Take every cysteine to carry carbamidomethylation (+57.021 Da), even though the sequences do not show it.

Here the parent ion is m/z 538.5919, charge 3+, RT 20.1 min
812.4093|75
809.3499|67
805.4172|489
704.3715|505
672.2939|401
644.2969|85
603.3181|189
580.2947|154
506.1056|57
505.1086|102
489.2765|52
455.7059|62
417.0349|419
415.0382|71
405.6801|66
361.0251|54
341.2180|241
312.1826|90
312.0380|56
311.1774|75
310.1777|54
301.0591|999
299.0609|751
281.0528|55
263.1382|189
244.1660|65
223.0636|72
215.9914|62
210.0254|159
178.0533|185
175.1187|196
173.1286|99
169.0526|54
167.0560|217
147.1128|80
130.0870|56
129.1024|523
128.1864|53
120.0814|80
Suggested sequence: none found
Observed mass: 1612.754 Da

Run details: Biological source: Homo sapiens. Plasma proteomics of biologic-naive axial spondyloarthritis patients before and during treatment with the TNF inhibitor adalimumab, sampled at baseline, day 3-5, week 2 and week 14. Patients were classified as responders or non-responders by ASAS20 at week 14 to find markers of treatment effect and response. Experimental condition: material: depleted plasma; treatment: adalimumab; clinical group: axial spondyloarthritis, responder. Proteolysis was carried out with trypsin. The instrument used was Q Exactive HF.